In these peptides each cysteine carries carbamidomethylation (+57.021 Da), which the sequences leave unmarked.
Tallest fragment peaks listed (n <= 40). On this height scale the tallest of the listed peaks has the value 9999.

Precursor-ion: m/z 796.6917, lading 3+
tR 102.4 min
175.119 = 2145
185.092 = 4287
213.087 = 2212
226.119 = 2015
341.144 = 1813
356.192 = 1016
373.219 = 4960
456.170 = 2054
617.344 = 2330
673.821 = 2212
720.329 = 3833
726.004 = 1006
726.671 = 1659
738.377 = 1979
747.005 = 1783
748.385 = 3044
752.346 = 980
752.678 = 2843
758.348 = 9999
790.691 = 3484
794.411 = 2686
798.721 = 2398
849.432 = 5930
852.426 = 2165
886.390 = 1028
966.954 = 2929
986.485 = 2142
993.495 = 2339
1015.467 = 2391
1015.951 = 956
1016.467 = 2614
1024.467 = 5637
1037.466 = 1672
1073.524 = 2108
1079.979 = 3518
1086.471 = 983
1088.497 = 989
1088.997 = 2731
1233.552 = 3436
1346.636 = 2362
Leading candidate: DPQDDDDLKLCSHTMMLPTR (prob. 99%)
PTMs: only the fixed ones
Calculated mass: 2387.0556 Da
Bonds covered: 14 of 19
Protein match: Transcriptional adapter 1 (TADA1, Q96BN2)
Observed mass: 2387.053 Da
Fragment matches:
175.119 = 2145 "y1"
185.092 = 4287 "a2"
213.087 = 2212 "b2"
226.119 = 2015 "internal PQ"
341.144 = 1813 "b3"
356.192 = 1016 "y3-NH3"
373.219 = 4960 "y3"
456.170 = 2054 "b4"
617.344 = 2330 "y5"
673.821 = 2212 "y11++"
720.329 = 3833 "unassigned"
726.004 = 1006 "y18+++"
726.671 = 1659 "unassigned"
738.377 = 1979 "unassigned"
747.005 = 1783 "unassigned"
748.385 = 3044 "y6"
752.346 = 980 "unassigned"
752.678 = 2843 "unassigned"
758.348 = 9999 "y19+++"
790.691 = 3484 "parent-H2O+++"
794.411 = 2686 "y13++"
798.721 = 2398 "unassigned"
849.432 = 5930 "y7"
852.426 = 2165 "unassigned"
886.390 = 1028 "unassigned"
966.954 = 2929 "y16++"
986.485 = 2142 "y8"
993.495 = 2339 "unassigned"
1015.467 = 2391 "y17-H2O++"
1015.951 = 956 "y17-NH3++"
1016.467 = 2614 "unassigned"
1024.467 = 5637 "y17++"
1037.466 = 1672 "unassigned"
1073.524 = 2108 "y9"
1079.979 = 3518 "y18-NH3++"
1086.471 = 983 "unassigned"
1088.497 = 989 "y18++"
1088.997 = 2731 "unassigned"
1233.552 = 3436 "y10"
1346.636 = 2362 "y11"

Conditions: Source species: Homo sapiens. Conditions of this sample: material: peripheral blood mononuclear cell nuclear extract; treatment: none (nuclear proteome); extract: nuclear extract, FASP digest; method: label-free, SAX fractionation; fraction: SAX pH 4. Digestion of the proteins employed trypsin. The fragmentation method was HCD.